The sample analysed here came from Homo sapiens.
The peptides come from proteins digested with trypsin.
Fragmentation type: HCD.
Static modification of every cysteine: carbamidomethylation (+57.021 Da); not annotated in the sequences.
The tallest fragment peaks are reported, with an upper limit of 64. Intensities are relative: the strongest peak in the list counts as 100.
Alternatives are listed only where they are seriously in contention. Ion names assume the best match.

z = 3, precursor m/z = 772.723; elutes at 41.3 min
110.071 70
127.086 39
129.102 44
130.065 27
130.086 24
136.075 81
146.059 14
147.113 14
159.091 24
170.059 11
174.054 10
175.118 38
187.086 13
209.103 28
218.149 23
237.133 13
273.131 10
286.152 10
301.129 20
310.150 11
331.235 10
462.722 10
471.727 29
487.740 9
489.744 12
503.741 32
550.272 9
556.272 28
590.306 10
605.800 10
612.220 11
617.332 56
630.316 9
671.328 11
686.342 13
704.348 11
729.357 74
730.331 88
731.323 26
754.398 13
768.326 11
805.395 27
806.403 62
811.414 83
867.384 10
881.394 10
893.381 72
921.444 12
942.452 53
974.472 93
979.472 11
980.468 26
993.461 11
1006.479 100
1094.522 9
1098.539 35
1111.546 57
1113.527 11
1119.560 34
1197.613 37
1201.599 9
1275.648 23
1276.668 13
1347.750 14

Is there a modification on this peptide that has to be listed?
Modifications to report: none.

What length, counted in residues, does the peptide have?
21 residues.

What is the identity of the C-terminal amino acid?
Lysine, i.e. K.

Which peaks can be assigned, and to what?
147.113	y(1)
218.149	y(2)
331.235	y(3)
704.348	y(6)
805.395	y(7)
942.452	y(8)
471.727	y(8) 2+
1098.539	y(10)
1197.613	y(11)
730.331	b(7)
893.381	b(8)
1006.479	b(9)
503.741	b(9) 2+
1119.560	b(10)
1275.648	b(12)
993.461	b(18) 2+
129.102	y(1)-H2O
130.086	y(1)-NH3
686.342	y(6)-H2O
462.722	y(8)-H2O 2+
590.306	y(11)-H2O 2+
1201.599	b(11)-NH3
237.133	internal VH
110.071	immonium H
136.075	immonium Y

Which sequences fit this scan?
- QARAMGDYLIVGVHTDEEIAK (confident)

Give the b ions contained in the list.
b7, b8, b9, b10, b12 and b18.

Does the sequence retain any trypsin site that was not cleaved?
Missed cleavages: 1; C-terminal to R3.

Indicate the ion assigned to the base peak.
The peak at m/z 1006.479 is the ion b(9), which here means the first 9 residues (QARAMGDYL), charge 1+.